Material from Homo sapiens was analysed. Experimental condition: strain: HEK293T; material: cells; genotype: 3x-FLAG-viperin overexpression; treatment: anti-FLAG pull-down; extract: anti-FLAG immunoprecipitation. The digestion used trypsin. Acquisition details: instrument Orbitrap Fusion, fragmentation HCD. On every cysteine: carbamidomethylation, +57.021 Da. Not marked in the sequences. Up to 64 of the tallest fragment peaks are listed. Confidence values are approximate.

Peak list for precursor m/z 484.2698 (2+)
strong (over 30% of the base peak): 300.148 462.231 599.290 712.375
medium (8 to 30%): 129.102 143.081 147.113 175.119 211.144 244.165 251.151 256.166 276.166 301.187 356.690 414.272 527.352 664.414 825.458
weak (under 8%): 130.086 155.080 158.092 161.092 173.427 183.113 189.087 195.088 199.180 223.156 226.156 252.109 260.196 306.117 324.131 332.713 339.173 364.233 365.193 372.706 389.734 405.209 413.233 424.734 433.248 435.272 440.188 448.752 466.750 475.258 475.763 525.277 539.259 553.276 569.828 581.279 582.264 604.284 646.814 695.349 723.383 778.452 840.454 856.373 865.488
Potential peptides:
1. AALLHGETR (firm)
Modifications: none
Elemental formula: C41H70N14O13
Mass error: +0.4 ppm
Intensity explained: 64%
Bonds covered: 8 of 8
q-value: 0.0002
Precursor neutral mass: 966.525 Da
Fragment matches:
175.119	y1
276.166	y2
405.209	y3
462.231	y4
599.290	y5
300.148	y5²⁺
712.375	y6
356.690	y6²⁺
825.458	y7
413.233	y7²⁺
448.752	y8²⁺
143.081	b2
256.166	b3
158.092	y1-NH3
581.279	y5-H2O
582.264	y5-NH3
695.349	y6-NH3
195.088	int(HG)
223.156	int(LH-CO)
251.151	int(LH)
306.117	int(HGE-H2O)
324.131	int(HGE)
364.233	int(LLH)
435.272	int(ALLH)